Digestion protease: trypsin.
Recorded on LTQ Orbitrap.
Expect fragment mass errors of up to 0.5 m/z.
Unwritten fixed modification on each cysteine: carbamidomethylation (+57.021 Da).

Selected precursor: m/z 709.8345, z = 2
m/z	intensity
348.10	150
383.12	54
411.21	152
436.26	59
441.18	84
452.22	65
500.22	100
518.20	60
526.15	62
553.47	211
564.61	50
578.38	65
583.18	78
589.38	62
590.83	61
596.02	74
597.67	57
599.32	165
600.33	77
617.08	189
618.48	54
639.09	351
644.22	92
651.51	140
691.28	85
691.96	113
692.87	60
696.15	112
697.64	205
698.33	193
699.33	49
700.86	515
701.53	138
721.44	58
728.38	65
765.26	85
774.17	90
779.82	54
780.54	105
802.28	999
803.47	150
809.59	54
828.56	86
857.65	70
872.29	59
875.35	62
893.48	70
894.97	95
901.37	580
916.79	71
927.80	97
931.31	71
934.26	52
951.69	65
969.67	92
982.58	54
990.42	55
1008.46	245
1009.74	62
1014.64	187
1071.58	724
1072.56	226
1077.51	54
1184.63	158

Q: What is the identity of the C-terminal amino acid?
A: Residue: lysine (K).

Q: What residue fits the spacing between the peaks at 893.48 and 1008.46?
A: The residue matching the gap of 114.98 is aspartate (D), residue mass 115.03.

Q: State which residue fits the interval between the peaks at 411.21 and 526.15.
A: Peak-to-peak difference 114.94; matches aspartate (D), residue mass 115.03.

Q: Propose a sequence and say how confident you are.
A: M(ox)SLGLVYLDS(ph)PK (prob. 99%)

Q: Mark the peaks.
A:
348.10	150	b3+
383.12	54	?
411.21	152	y3+
436.26	59	?
441.18	84	?
452.22	65	?
500.22	100	b5-H2O+
518.20	60	b5+
526.15	62	y4+
553.47	211	?
564.61	50	?
578.38	65	?
583.18	78	?
589.38	62	a6+
590.83	61	?
596.02	74	?
597.67	57	?
599.32	165	b6-H2O+
600.33	77	b6-H2O+ isotope
617.08	189	b6+
618.48	54	?
639.09	351	y5+
644.22	92	?
651.51	140	?
691.28	85	?
691.96	113	?
692.87	60	?
696.15	112	?
697.64	205	?
698.33	193	?
699.33	49	?
700.86	515	precursor-H2O++
701.53	138	?
721.44	58	?
728.38	65	?
765.26	85	?
774.17	90	?
779.82	54	?
780.54	105	b7+
802.28	999	y6+
803.47	150	?
809.59	54	?
828.56	86	?
857.65	70	?
872.29	59	?
875.35	62	b8-H2O+
893.48	70	b8+
894.97	95	?
901.37	580	y7+
916.79	71	?
927.80	97	?
931.31	71	?
934.26	52	?
951.69	65	?
969.67	92	?
982.58	54	?
990.42	55	b9-H2O+
1008.46	245	b9+
1009.74	62	?
1014.64	187	y8+
1071.58	724	y9+
1072.56	226	y9+ isotope
1077.51	54	b10-H3PO4+
1184.63	158	y10+

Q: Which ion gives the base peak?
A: The m/z 802.28 peak is y6+, meaning the last 6 residues (YLDSPK), charge 1+.

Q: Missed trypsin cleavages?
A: It has none.